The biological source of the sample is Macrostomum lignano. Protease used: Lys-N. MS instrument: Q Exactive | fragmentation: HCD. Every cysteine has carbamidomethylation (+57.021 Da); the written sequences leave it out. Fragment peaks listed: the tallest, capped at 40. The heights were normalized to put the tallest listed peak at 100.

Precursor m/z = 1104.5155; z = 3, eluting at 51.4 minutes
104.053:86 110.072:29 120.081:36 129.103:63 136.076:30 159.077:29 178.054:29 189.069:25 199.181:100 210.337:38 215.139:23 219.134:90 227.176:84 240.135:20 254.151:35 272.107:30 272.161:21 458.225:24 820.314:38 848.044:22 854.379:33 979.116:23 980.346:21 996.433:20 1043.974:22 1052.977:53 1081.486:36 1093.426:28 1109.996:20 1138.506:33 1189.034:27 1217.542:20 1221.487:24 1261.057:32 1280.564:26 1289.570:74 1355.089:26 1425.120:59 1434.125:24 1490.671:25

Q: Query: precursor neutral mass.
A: 3310.525 Da, from (m/z − 1.00728) × 3.

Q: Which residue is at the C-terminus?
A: It is serine (S).

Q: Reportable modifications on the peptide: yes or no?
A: No, none.

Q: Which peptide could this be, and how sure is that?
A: KEAESCDCLQGFQLTHSLGGGTGSGMGTLLIS (0.99)

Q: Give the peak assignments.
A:
104.053 imm M
110.072 imm H
120.081 imm F
159.077 int. GT
189.069 int. GM
199.181 int. LL-CO
215.139 int. LT
219.134 y2+
227.176 int. LL
240.135 b2-H2O+
254.151 int. GTL-H2O
272.161 int. GTL
458.225 b4+
820.314 b7+
980.346 b8+
996.433 b17++
1043.974 b18-H2O++
1052.977 b18++
1081.486 b19++
1093.426 b9+
1109.996 b20++
1138.506 b21++
1189.034 b22++
1217.542 b23++
1221.487 b10+
1261.057 b24++
1280.564 b25-H2O++
1289.570 b25++
1355.089 b26++
1425.120 b28-H2O++
1434.125 b28++
1490.671 b29++

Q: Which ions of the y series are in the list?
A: y2.

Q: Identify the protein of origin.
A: Tubulin domain-containing protein (A0A1I8F350), residues 118 to 149 (other genes whose proteins hold it: 21).

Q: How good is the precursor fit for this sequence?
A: Calculation gives m/z 1104.5162, hence an error of -0.6 ppm.